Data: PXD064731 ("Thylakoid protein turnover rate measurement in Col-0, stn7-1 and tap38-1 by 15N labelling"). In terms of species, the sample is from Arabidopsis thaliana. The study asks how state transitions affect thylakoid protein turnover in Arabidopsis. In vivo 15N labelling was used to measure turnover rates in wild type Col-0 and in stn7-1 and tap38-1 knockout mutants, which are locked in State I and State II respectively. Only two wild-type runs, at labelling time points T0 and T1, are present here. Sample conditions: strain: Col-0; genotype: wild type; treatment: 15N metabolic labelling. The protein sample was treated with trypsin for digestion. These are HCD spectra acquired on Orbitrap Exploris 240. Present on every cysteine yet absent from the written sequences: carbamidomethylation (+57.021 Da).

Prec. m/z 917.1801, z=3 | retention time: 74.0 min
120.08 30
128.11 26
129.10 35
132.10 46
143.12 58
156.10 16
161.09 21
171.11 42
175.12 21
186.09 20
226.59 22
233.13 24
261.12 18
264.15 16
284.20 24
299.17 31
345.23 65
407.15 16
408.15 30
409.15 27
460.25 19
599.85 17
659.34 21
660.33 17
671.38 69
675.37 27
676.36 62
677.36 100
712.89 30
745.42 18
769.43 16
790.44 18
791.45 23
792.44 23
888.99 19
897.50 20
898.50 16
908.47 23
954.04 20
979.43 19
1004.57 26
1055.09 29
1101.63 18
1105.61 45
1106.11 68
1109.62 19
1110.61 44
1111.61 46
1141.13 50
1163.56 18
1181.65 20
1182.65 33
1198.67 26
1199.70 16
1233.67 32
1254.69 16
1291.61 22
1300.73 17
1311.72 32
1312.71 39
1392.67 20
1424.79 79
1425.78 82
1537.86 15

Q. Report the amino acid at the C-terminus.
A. That is arginine (R).

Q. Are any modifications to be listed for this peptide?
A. The answer is yes: deamidation on N23.

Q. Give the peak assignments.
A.
ion	m/z
a2	143.12
b2	171.11
y1	175.12
b3	284.20
internal-LGQ	299.17
y3	345.23
y4	460.25
y11 2+	599.85
y13 2+	712.89
y7	745.42
y14 2+	769.43
y16-NH3 2+	888.99
y16 2+	897.50
y17 2+	954.04
y18 2+	1004.57
y19 2+	1055.09
y10	1101.63
y20 2+	1105.61
y20 2+ 13C	1106.11
y21 2+	1141.13
y11-NH3	1181.65
y11	1198.67
y23 2+	1233.67
y13	1424.79
y13 13C	1425.78
y14	1537.86

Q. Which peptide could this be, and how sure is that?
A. GLLGQATTTLQQLPEPIKDTLAN(+0.98)GLR
Est. probability: 0.99

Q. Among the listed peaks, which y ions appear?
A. y1, y3, y4, y7, y10, y11, y13, y14, y16, y17, y18, y19, y20, y21 and y23.

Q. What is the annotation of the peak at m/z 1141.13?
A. m/z 1141.13 is labelled y21 2+, which refers to the last 21 residues (ATTTLQQLPEPIKDTLANGLR), charge 2+.

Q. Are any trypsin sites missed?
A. 1 altogether: after K18.

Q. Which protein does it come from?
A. Probable plastid-lipid-associated protein 9, chloroplastic (PAP9, Q9M2P7), residues 228 to 253; the same sequence is also encoded elsewhere (other genes: 2).